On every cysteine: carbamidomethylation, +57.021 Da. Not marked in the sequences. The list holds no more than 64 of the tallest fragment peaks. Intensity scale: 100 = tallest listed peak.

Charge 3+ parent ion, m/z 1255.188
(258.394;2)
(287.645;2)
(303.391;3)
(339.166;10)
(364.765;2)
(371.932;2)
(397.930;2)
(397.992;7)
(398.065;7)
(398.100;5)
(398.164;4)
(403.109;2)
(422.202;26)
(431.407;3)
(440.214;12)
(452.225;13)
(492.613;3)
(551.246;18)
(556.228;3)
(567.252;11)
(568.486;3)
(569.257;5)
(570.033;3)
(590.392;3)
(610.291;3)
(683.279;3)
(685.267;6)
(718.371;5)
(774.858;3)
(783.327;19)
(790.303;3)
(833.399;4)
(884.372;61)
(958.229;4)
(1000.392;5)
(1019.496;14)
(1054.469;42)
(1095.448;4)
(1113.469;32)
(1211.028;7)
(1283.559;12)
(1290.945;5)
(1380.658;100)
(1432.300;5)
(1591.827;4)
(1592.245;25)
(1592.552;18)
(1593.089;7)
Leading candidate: (pyro)-QINTEYDESFLSHTNIDDNNM(ox)NDGITTDDYNR (very likely, 90%)
PTMs: cyclisation to pyroglutamate on the N-terminus and oxidation on M21 | Theoretical neutral mass: 3762.5500 Da | Cleavages seen: 8 of 31 | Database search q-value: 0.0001 | Protein's organism: Schistosoma mansoni | Order taken from the database: Q1-N3, Y6-M21, N22-I25, T27-D28, Y30-R32
Fragment matches: {"884.372": "y7", "422.202": "b4-H2O", "783.327": "y6", "551.246": "b5-H2O", "452.225": "y3", "440.214": "b4", "1283.559": "y11", "567.252": "y4", "339.166": "b3", "569.257": "b5"}

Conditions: Organism(s): Schistosoma mansoni. Experimental condition: material: esophageal fragment of adult worm; time: adult, 45 days after mouse infection. For digestion, trypsin was used. Spectra were acquired on Q Exactive HF.